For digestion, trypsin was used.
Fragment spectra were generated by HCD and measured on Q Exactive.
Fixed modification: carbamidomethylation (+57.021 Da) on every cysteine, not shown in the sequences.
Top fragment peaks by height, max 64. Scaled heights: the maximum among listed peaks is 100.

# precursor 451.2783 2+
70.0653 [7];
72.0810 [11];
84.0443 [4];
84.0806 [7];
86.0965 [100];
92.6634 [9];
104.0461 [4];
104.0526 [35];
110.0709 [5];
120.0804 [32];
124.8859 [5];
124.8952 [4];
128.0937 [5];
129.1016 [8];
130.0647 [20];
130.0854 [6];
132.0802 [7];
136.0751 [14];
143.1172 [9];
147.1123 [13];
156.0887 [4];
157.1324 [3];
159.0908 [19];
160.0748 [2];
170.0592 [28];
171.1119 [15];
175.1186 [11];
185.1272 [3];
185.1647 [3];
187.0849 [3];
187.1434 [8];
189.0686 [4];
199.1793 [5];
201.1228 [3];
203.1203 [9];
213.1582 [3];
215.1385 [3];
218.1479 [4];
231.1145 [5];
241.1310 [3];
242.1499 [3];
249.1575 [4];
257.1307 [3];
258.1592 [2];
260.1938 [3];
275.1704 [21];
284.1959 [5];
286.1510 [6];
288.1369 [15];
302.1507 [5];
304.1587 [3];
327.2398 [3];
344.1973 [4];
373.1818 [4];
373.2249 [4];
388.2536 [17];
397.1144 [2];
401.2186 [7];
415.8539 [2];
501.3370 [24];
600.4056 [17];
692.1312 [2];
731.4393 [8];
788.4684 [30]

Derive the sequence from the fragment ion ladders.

Precursor m/z 451.2783, charge 2+, neutral mass 900.542 Da.

y series, C-terminal residue first, counted from water plus a proton (19.018):
y1 147.1123: +128.0945 = K
y2 218.1479: +71.0356 = A
y3 275.1704: +57.0225 = G
y4 388.2536: +113.0832 = L/I
y5 501.3370: +113.0834 = L/I
y6 600.4056: +99.0686 = V
y7 731.4393: +131.0337 = M
y8 788.4684: +57.0291 = G
How far from the last y ion to MH+? 113.08 = L/I

Starting from a proton (1.007), the b series reads from the N-terminus:
b2 171.1119: +170.1046 = a gap, perhaps A + V, or G + L/I
b3 302.1507: +131.0388 = M
b4 401.2186: +99.0679 = V

Calculated mass 900.547 Da; matched peptide LGMVLLGAK. The masses do not tell L from I, so that choice is not read from the ladders.

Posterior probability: 99%
Labelled peaks: Imm-L/I (86.0965); Imm-M (104.0526); y8 (788.4684); y5 (501.3370); y3 (275.1704); y6 (600.4056); y4 (388.2536); int. GMV (288.1369); b2 (171.1119); y1 (147.1123); Imm-V (72.0810); int. MV-CO (203.1203); a2 (143.1172); y7 (731.4393); y1-H2O (129.1016); Imm-K-NH3 (84.0806); b4 (401.2186); y1-NH3 (130.0854); int. MV (231.1145); int. LLG (284.1959); b3 (302.1507); y2 (218.1479); int. GM (189.0686); a4 (373.2249); int. MVL (344.1973); int. VL-CO (185.1647); int. VL (213.1582); int. LGA (242.1499); y2-NH3 (201.1228)